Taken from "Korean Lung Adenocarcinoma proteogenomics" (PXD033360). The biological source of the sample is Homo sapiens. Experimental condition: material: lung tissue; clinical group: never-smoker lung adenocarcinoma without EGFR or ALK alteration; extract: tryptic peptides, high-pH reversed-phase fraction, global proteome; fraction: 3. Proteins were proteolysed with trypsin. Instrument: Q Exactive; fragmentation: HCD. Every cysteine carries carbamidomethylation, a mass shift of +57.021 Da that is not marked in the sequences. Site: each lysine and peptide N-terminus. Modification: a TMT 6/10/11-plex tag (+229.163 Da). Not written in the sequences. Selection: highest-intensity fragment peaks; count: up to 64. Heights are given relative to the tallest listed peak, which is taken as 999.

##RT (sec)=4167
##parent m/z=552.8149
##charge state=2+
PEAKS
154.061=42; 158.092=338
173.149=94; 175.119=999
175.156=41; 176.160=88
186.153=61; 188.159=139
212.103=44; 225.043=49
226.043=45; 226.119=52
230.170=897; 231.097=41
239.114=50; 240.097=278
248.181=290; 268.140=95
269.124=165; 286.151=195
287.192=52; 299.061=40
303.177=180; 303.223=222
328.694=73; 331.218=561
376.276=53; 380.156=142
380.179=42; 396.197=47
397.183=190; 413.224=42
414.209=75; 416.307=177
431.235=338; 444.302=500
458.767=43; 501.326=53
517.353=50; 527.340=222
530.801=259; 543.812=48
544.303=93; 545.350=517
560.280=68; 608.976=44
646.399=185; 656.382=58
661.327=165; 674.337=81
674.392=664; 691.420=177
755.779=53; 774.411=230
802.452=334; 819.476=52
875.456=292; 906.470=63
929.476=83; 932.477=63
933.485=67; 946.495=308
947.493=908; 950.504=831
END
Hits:
- TITEQQR - toss-up
- TLTEQQR - toss-up
Matched peaks, assuming the first: y_1 = 175.119, cleaved tag = 230.170, b_4 = 674.392, b_1 = 331.218, b_3 = 545.350, b_2 = 444.302, y_1-NH3 = 158.092, y_3 = 431.235, b_5 = 802.452, y_6 = 774.411, b_3-H2O = 527.340, a_1 = 303.223, y_2-NH3 = 286.151, a_4 = 646.399, y_2 = 303.177, a_2 = 416.307, y_5 = 661.327, prec-NH3++ = 544.303, y_3-NH3 = 414.209, y_4 = 560.280, b_4-H2O = 656.382, a_3 = 517.353, prec-H2O++ = 543.812, y_3-H2O = 413.224, int. TE = 231.097